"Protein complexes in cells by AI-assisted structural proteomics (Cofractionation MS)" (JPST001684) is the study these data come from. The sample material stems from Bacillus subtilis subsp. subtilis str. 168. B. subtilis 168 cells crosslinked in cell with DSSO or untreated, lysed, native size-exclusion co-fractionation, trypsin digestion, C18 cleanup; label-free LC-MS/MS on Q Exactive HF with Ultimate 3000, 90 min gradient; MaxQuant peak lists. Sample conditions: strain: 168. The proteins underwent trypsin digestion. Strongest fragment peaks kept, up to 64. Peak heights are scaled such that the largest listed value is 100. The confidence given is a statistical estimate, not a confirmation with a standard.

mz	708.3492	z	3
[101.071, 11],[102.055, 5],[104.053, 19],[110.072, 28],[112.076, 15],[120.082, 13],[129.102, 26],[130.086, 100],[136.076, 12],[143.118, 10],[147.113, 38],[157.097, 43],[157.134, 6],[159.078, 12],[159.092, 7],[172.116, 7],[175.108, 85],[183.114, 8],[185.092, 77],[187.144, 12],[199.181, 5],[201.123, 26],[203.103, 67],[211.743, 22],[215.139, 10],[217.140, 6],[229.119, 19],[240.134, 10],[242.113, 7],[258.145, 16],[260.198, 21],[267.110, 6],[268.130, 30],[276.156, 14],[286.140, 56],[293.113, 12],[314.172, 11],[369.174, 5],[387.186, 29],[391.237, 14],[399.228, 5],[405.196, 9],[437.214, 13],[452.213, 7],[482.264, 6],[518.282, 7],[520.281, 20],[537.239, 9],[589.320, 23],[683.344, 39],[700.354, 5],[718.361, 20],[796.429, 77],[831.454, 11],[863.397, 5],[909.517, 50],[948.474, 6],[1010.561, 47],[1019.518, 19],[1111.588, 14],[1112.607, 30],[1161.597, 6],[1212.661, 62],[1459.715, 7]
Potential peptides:
1. LDGIEHPDVQGMIEAIEEK | 99%
Chemical formula: C91H147N23O33S | Calculated mass: 2122.0252 Da | Precursor error: +0.3 ppm | Explained intensity: 43% | Cleavages seen: 11 of 18 | Measured neutral mass: 2122.026 Da
Interpreted peaks: 130.09 is y1-NH3, 203.10 is y3^2, 286.14 is b3, 147.11 is y1, 268.13 is b3-H2O, 387.19 is y3-H2O, 110.07 is H immonium, 129.10 is y1-H2O, 201.12 is a2, 589.32 is y5, 718.36 is y6, 1019.52 is y9, 229.12 is b2, 104.05 is M immonium, 258.15 is a3, 276.16 is y2, 437.21 is internal GIEH, 101.07 is Q immonium, 314.17 is internal IEA, 831.45 is y7, 405.20 is y3, 518.28 is y4, 399.23 is b4, 700.35 is y6-H2O, 102.06 is E immonium